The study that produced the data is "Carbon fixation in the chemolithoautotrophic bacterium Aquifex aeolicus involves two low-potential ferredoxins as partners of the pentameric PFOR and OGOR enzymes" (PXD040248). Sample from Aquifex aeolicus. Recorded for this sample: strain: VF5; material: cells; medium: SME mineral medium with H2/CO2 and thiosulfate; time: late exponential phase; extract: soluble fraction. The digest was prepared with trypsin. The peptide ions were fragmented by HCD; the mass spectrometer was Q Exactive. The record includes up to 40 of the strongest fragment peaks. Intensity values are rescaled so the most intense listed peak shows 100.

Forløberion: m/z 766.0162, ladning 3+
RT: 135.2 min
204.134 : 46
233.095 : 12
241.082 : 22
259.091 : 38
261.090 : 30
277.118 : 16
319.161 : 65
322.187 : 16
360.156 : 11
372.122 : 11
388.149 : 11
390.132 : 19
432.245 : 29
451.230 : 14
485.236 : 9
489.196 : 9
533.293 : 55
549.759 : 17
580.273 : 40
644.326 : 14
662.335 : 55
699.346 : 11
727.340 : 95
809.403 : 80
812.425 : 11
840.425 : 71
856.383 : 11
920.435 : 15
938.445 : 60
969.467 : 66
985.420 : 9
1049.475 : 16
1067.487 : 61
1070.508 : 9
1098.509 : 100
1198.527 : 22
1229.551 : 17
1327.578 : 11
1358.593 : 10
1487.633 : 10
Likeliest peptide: ALHEEFIEEMEEFETIN[+0.9840]GK (prob. 0.99)
Modifications: deamidation on N17
Chemical formula: C101H150N22O37S
Theoretical neutral mass: 2295.0253 Da
Precursor mass error: +0.6 ppm
Explained intensity: 96%
Bond coverage: 15 of 18
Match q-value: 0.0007
Peak assignments: {"204.134": "y2", "319.161": "y3", "432.245": "y4", "533.293": "y5", "662.335": "y6", "809.403": "y7", "938.445": "y8", "1067.487": "y9", "1198.527": "y10", "1327.578": "y11", "322.187": "b3", "451.230": "b4", "580.273": "b5", "727.340": "b6", "840.425": "b7", "969.467": "b8", "485.236": "b8(2+)", "1098.509": "b9", "549.759": "b9(2+)", "1229.551": "b10", "1358.593": "b11", "1487.633": "b12", "644.326": "y6-H2O", "920.435": "y8-H2O", "1049.475": "y9-H2O", "699.346": "a6", "812.425": "a7", "1070.508": "a9", "233.095": "int EM-CO", "241.082": "int EE-H2O", "259.091": "int EE", "261.090": "int EM", "277.118": "int EF", "372.122": "int EEM-H2O", "390.132": "int EEM"}